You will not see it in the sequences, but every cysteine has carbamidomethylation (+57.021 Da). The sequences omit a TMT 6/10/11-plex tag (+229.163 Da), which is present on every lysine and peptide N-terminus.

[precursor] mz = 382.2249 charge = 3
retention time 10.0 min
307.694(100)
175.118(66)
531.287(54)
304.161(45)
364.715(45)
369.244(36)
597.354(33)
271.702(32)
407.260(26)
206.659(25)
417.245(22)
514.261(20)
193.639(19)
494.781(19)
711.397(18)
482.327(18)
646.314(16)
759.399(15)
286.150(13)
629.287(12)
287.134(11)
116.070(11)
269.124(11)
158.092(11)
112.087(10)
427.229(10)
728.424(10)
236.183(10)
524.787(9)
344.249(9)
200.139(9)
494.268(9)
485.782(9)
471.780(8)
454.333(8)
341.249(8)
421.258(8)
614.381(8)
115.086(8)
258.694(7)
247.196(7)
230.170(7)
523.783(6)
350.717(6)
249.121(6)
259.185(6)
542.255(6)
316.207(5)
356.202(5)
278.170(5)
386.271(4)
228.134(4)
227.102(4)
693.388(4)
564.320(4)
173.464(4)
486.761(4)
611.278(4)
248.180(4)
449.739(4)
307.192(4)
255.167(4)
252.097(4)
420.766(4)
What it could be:
1. RLDNIER - 99%
PTMs: only the fixed ones | Molecular formula: C45[13C]4H86N15[15N]O15 | Monoisotopic mass: 1143.6563 Da | Mass error: -3.0 ppm | Share of listed intensity explained: 64% | Backbone bonds with an ion: 6 of 6 | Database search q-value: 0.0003 | Organism: Chaetomium thermophilum
Peak annotations:
y1+: 175.118
y2+: 304.161
y3+: 417.245
y4+: 531.287
y5+: 646.314
y6+: 759.399
b1+: 386.271
b1++: 193.639
b3+: 614.381
b3++: 307.694
b4+: 728.424
b4++: 364.715
b5++: 421.258
b6++: 485.782
y1-NH3+: 158.092
y2-H2O+: 286.150
y2-NH3+: 287.134
y4-NH3+: 514.261
y5-NH3+: 629.287
b2-NH3+: 482.327
b3-NH3+: 597.354
b4-NH3+: 711.397
b4-NH3++: 356.202
int(NI-CO): 200.139
int(NI): 228.134
imm(R-NH3): 112.087
cleaved tag: 230.170

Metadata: The sample analysed here came from Thermochaetoides thermophila. Conditions of this sample: strain: CGMCC 3.17990; material: mycelium; medium: CCM medium; time: 3 days growth; temperature: 30, 50 and 55 °C mixed in one TMT set; fraction: 17. The digestion used trypsin. Instrument: Q Exactive Plus; fragmentation: HCD.